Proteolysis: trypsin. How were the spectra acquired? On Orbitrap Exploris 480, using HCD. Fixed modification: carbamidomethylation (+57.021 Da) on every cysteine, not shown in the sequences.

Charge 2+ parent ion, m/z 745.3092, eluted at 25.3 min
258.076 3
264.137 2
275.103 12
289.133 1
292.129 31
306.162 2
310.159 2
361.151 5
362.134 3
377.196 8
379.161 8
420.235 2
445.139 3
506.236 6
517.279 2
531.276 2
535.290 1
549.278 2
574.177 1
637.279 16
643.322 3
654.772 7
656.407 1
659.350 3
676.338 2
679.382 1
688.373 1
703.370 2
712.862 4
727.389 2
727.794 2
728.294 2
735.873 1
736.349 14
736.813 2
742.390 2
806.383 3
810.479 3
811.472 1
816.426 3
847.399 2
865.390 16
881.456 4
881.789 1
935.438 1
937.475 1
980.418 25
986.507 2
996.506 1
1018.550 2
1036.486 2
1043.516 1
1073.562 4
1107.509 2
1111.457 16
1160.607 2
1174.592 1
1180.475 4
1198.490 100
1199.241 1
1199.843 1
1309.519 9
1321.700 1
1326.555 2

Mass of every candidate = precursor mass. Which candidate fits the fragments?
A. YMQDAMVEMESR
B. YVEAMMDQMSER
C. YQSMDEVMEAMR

It is C, YQSMDEVMEAMR.

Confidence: 0.99
Ion assignments:
* 306.162 = y2
* 377.196 = y3
* 506.236 = y4
* 637.279 = y5
* 736.349 = y6
* 865.390 = y7
* 980.418 = y8
* 1111.457 = y9
* 1198.490 = y10
* 1326.555 = y11
* 292.129 = b2
* 379.161 = b3
* 289.133 = y2-NH3
* 1180.475 = y10-H2O
* 1309.519 = y11-NH3
* 654.772 = y11-H2O++
* 275.103 = b2-NH3
* 361.151 = b3-H2O
* 362.134 = b3-NH3
* 264.137 = a2